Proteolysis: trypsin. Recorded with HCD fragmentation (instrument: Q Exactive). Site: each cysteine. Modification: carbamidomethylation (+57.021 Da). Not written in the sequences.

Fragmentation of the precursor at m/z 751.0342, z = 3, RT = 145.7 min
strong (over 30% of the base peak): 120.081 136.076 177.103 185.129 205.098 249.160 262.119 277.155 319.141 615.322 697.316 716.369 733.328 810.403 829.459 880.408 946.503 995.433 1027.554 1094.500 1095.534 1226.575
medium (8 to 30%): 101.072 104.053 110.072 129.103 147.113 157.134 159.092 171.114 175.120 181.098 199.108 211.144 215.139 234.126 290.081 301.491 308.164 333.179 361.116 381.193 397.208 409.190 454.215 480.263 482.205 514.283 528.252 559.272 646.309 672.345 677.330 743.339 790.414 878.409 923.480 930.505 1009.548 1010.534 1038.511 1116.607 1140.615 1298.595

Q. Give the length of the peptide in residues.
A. 21 residues in total.

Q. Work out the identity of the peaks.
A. 175.120 -> y1, 615.322 -> y6, 308.164 -> y6^2, 716.369 -> y7, 829.459 -> y8, 930.505 -> y9, 1027.554 -> y10, 514.283 -> y10^2, 262.119 -> b2, 319.141 -> b3, 482.205 -> b4, 878.409 -> b8, 1009.548 -> y10-H2O, 1010.534 -> y10-NH3, 234.126 -> a2, 397.208 -> int(PLGE), 528.252 -> int(PLGEM), 101.072 -> immonium Q, 104.053 -> immonium M, 120.081 -> immonium F, 136.076 -> immonium Y

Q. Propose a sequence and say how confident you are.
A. NFGYPLGEMSQPTLTPTQGGR (high, 99%)
Likely also present: GFGFVDFSSPEDAK [z=2] - 147.113 -> y1, 205.098 -> b2, 333.179 -> y3, 409.190 -> b4, 559.272 -> y5, 646.309 -> y6, 880.408 -> y8, 995.433 -> y9, 1094.500 -> y10, 1298.595 -> y12